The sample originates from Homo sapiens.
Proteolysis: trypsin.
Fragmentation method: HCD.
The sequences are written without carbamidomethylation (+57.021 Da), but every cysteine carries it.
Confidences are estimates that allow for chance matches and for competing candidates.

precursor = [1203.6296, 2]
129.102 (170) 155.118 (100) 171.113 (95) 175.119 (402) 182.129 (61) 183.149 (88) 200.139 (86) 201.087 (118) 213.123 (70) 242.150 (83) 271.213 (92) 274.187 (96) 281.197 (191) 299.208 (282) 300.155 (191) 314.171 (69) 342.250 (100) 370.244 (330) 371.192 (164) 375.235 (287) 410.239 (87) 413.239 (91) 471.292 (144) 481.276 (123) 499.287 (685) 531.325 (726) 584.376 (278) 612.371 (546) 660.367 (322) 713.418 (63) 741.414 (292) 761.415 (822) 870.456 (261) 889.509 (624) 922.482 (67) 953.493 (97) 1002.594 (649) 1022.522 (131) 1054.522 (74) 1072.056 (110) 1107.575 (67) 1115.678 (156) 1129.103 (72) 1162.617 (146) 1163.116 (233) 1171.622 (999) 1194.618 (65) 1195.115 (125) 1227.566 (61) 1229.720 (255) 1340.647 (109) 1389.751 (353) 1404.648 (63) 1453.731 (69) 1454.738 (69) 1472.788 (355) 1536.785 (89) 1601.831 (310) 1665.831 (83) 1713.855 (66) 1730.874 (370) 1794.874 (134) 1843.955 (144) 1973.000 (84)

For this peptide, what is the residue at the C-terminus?
That is arginine (R).

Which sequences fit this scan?
KAVAEIEEM(ox)CNILKTEGVTVR - 99%

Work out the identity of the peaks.
internal AV 171.113, y1 175.119, b2-H2O 182.129, b2 200.139, internal AE 201.087, internal AVA 242.150, a3 271.213, y2 274.187, b3-H2O 281.197, b3 299.208, internal VAE 300.155, internal AEI 314.171, a4 342.250, b4 370.244, internal AVAE 371.192, y3 375.235, internal VAEI 413.239, a5 471.292, b5-H2O 481.276, b5 499.287, y5 531.325, a6 584.376, b6 612.371, y6 660.367, a7 713.418, b7 741.414, y7 761.415, b8 870.456, y8 889.509, b9-CH4SO 953.493, y9 1002.594, y18-CH4SO^2 1022.522, y18^2 1054.522, y10 1115.678, p-CH4SO^2 1171.622, p-H2O^2 1194.618, p-NH3^2 1195.115, b11-CH4SO 1227.566, y11 1229.720, b12-CH4SO 1340.647, y12 1389.751, b12 1404.648, b13-CH4SO 1453.731, b13-CH4SO iso1 1454.738, y13-CH4SO 1472.788, y13 1536.785, y14-CH4SO 1601.831, y14 1665.831, y15-CH4SO 1730.874, y15 1794.874, y16-CH4SO 1843.955, y17-CH4SO 1973.000

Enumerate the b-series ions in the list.
b2, b3, b4, b5, b6, b7, b8 and b12.

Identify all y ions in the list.
y1, y2, y3, y5, y6, y7, y8, y9, y10, y11, y12, y13, y14, y15 and y18.

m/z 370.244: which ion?
That's b4 at m/z 370.244, in other words the first 4 residues (KAVA), charge 1+.

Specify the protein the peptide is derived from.
Glycine amidinotransferase, mitochondrial (GATM, P50440), residues 122 to 142.